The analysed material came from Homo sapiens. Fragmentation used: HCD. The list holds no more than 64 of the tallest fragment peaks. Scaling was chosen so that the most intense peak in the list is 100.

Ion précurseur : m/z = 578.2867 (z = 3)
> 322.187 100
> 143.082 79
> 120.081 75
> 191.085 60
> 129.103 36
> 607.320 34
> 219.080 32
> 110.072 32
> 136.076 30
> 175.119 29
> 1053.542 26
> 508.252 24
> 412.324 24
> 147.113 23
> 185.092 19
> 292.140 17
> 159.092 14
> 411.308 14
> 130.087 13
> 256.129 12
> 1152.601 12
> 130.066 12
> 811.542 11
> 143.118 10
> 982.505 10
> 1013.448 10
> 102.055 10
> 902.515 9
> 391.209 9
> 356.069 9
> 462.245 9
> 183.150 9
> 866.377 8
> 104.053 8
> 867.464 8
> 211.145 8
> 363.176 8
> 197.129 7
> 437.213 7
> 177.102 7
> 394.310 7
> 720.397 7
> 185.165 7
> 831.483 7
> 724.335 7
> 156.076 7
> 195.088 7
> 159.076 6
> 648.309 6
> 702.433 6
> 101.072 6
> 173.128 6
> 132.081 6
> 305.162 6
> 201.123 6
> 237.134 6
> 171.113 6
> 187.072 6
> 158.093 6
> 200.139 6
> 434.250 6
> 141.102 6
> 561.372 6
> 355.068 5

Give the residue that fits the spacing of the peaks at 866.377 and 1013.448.
A difference of 147.071 is observed; it matches phenylalanine (F), residue mass 147.068.

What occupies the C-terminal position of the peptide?
Residue: arginine (R).

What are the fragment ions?
104.053 = imm. M | 110.072 = imm. H | 120.081 = imm. F | 143.118 = int VA-CO | 158.093 = y1-NH3 | 159.076 = int AD-CO | 171.113 = int VA | 175.119 = y1 | 187.072 = int AD | 191.085 = a2 | 195.088 = int GH | 219.080 = b2 | 237.134 = int HV | 292.140 = int PGH | 305.162 = y2-NH3 | 322.187 = y2 | 363.176 = int APGH | 391.209 = int PGHV | 437.213 = y3 | 462.245 = int PGHVA | 508.252 = y4 | 607.320 = y5 | 720.397 = y6 | 866.377 = b9 | 867.464 = y7 | 982.505 = y8 | 1013.448 = b10 | 1053.542 = y9 | 1152.601 = y10

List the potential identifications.
SMAPGHVADFLVADFR [99%]

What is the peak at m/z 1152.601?
Peak at m/z 1152.601, assigned y10: the last 10 residues (VADFLVADFR), charge 1+.

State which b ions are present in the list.
b2, b9 and b10.